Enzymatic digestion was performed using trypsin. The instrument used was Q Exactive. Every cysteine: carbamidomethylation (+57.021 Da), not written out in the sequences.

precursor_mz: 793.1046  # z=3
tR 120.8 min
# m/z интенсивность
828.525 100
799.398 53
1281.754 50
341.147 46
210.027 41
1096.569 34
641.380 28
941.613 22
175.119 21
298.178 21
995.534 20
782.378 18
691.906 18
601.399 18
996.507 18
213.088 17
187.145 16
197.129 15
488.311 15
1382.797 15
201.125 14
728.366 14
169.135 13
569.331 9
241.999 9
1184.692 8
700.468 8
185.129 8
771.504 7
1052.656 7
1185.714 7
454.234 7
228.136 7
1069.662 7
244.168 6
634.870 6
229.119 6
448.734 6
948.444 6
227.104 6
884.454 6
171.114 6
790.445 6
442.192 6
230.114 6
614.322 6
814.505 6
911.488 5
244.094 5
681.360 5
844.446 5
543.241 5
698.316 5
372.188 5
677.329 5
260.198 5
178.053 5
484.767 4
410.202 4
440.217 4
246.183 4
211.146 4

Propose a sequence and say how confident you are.
AGKDIENAPVTPDQLGAVIDLIK
Conf.: 0.99

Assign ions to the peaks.
260.198  y2 +IK
187.145  y3²⁺ +L
488.311  y4 +D
601.399  y5 +I
700.468  y6 +V
771.504  y7 +A
828.525  y8 +G
941.613  y9 +L
1069.662  y10 +Q
1184.692  y11 +D
1281.754  y12 +P
641.380  y12²⁺
1382.797  y13 +T
691.906  y13²⁺
372.188  b4
614.322  b6 +IE
728.366  b7 +N
799.398  b8 +A
448.734  b9²⁺ +P
995.534  b10 +V
1096.569  b11 +T
1052.656  y10-NH3
782.378  b8-NH3
440.217  b9-NH3²⁺
169.135  internal-PV-CO
171.114  internal-LG
197.129  internal-PV
201.125  internal-VT
213.088  internal-PD
228.136  internal-GAV
229.119  internal-DI
244.094  internal-EN
298.178  internal-PVT
341.147  internal-PDQ
454.234  internal-PDQL

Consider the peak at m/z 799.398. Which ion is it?
You are looking at b8 at m/z 799.398, which corresponds to the first 8 residues (AGKDIENA), charge 1+.

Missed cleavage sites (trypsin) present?
Number missed: 1, directly after K3.